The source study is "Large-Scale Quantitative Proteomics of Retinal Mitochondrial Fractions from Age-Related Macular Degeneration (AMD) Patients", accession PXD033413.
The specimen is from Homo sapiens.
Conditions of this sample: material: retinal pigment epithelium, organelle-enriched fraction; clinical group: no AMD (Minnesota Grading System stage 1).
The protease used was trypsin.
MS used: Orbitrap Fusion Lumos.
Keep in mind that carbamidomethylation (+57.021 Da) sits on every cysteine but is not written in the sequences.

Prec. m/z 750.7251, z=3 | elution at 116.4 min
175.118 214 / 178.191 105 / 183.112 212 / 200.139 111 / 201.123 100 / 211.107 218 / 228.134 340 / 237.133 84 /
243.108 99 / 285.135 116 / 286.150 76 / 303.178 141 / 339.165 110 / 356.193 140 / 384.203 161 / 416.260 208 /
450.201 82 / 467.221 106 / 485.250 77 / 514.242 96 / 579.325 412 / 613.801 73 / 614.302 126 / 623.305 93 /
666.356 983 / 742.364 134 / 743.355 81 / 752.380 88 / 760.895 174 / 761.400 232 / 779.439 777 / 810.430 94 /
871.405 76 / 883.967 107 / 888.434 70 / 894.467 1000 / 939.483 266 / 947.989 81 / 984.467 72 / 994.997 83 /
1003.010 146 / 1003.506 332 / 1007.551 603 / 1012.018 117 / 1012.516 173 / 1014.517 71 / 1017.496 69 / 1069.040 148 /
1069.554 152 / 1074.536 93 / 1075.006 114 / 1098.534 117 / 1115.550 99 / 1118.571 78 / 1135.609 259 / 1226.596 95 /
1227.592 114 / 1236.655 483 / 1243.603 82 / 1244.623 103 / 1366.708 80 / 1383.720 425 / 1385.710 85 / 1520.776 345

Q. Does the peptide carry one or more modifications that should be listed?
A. No, none.

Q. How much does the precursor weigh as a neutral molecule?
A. 2249.153 Da, where the mass equals 3 times (m/z − 1.00728).

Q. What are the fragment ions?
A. 175.118 y1; 303.178 y2; 416.260 y3; 579.325 y4; 666.356 y5; 779.439 y6; 894.467 y7; 1007.551 y8; 1135.609 y9; 1236.655 y10; 1383.720 y11; 1520.776 y12; 760.895 y12^2; 810.430 y13^2; 883.967 y14^2; 947.989 y15^2; 1012.018 y16^2; 1069.040 y17^2; 228.134 b2; 356.193 b3; 1014.517 b8; 1115.550 b9; 286.150 y2-NH3; 1118.571 y9-NH3; 1366.708 y11-NH3; 752.380 y12-NH3^2; 939.483 y15-NH3^2; 1003.010 y16-H2O^2; 1003.506 y16-NH3^2; 211.107 b2-NH3; 339.165 b3-NH3; 467.221 b4-NH3; 1098.534 b9-NH3; 1226.596 b10-NH3; 613.801 b10-NH3^2; 200.139 a2; 183.112 int(LS-H2O); 201.123 int(LS); 237.133 int(VH); 243.108 int(NQ); 285.135 int(HF); 384.203 int(FVH); 485.250 int(VHFT); 514.242 int(HFTQ); 761.400 y12^2 iso1; 1012.516 y16^2 iso1; 1227.592 b10-NH3 iso1

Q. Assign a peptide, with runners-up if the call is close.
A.
#1 LNQQFVHFTQLDLSYLQR: 0.99

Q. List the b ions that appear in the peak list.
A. b2, b3, b8 and b9.

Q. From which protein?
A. Alpha-1,3-mannosyl-glycoprotein 2-beta-N-acetylglucosaminyltransferase (MGAT1, P26572), residues 334 to 351.

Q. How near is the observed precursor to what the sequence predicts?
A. Since the calculated m/z is 750.7270, the error works out to -2.6 ppm.

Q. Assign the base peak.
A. Peak m/z 894.467 -> y7: the last 7 residues (DLSYLQR), charge 1+.